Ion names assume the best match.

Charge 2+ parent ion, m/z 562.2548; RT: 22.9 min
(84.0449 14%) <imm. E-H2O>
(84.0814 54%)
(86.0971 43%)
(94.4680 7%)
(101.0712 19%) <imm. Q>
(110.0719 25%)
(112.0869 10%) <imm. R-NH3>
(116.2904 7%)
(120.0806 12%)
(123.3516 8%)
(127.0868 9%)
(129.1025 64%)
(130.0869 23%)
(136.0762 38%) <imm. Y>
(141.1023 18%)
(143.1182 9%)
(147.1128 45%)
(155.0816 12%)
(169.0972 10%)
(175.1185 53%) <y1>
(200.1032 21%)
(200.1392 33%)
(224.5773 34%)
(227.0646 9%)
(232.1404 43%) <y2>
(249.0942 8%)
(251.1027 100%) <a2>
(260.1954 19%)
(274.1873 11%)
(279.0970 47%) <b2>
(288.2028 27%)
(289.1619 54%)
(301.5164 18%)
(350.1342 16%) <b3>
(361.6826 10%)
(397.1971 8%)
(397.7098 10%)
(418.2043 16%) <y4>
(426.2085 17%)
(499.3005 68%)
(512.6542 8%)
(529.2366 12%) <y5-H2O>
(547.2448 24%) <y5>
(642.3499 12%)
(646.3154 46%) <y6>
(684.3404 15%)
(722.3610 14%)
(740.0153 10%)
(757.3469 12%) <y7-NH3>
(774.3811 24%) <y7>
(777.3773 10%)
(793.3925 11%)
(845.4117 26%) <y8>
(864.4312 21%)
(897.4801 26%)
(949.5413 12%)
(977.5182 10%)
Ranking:
1) DYAQVEADGR - firm, 99%
Molecular formula: C46H70N14O19
Theoretical neutral mass: 1122.4942 Da
Mass error: +0.8 ppm
Share of listed intensity explained: 37%
Backbone bonds with an ion: 7 of 9
Observed mass: 1122.495 Da

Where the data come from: Material from Streptomyces peucetius subsp. caesius was analysed. Protein cleavage by trypsin. Instrument used: Q Exactive HF. Fragmentation used: HCD.